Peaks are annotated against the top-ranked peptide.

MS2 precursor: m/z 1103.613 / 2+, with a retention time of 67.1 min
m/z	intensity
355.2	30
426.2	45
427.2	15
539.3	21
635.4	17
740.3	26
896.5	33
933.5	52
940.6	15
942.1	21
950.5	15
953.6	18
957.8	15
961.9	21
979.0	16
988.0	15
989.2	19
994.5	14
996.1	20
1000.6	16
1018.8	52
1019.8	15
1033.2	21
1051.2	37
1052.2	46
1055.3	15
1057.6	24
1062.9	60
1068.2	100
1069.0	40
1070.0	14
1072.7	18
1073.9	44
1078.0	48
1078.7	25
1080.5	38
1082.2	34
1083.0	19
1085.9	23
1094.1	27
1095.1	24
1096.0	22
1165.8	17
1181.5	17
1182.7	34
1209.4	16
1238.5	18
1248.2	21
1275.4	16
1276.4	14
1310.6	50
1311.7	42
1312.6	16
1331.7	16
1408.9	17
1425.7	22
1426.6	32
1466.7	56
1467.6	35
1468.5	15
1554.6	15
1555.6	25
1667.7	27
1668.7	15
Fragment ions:
| m/z | ion |
|---|---|
| 355.2 | b3 |
| 426.2 | b4 |
| 427.2 | b4 13C |
| 539.3 | b5 |
| 740.3 | y7 |
| 896.5 | y8 or b8 |
| 953.6 | y9 |
| 961.9 | y19++ |
| 1018.8 | y20++ |
| 1181.5 | y12 |
| 1310.6 | y13 or b13 |
| 1425.7 | y14 |
| 1466.7 | b14 |
| 1467.6 | b14 13C |
| 1554.6 | y15 |
| 1667.7 | y16 |
| 1668.7 | y16 13C |
Matches:
* [+57.0215]-LLAALLEDEGGNGRPLLQAAK, 0.90
Modified residues: carbamidomethylation on the N-terminus
Chemical formula: C96H164N28O31
Calculated monoisotopic mass: 2205.2117 Da
Share of listed intensity explained: 29%
Cleavages seen: 10 of 20
Precursor neutral mass: 2205.211 Da
Residues whose order the peaks leave open: D8-E9, G10-N12, G13-R14, P15-K21

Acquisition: Protein cleavage by trypsin. The experiment used CID for fragmentation. The fragment scans are low resolution (about ±0.5 m/z).